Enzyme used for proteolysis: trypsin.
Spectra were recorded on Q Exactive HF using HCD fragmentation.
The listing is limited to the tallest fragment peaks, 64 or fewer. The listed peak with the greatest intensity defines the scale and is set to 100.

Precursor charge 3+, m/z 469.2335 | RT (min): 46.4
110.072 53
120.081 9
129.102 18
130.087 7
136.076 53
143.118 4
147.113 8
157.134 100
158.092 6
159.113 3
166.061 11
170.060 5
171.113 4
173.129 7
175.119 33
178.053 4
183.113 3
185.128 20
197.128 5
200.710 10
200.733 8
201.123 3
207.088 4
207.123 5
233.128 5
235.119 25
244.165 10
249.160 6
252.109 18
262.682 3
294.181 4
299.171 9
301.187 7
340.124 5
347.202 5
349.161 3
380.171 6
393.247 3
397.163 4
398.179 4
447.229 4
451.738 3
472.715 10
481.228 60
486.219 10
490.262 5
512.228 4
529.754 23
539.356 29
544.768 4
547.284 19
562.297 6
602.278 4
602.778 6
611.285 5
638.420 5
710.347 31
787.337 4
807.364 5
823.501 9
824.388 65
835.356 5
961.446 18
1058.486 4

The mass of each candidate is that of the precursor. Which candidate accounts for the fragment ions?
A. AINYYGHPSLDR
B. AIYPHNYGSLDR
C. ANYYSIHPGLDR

Result: B, AIYPHNYGSLDR.

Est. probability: 0.99
Matched peaks: 110.072 immonium H, 136.076 immonium Y, 157.134 a2, 158.092 y1-17, 173.129 int SL-28, 175.119 y1, 183.113 int SL-18, 185.128 b2, 201.123 int SL, 207.123 int PH-28, 235.119 int PH, 252.109 int HN, 349.161 int PHN, 472.715 y8-17(2+), 481.228 y8(2+), 490.262 y4, 512.228 int YPHN, 529.754 y9(2+), 547.284 y5, 602.278 y10-18(2+), 602.778 y10-17(2+), 611.285 y10(2+), 710.347 y6, 807.364 y7-17, 824.388 y7, 961.446 y8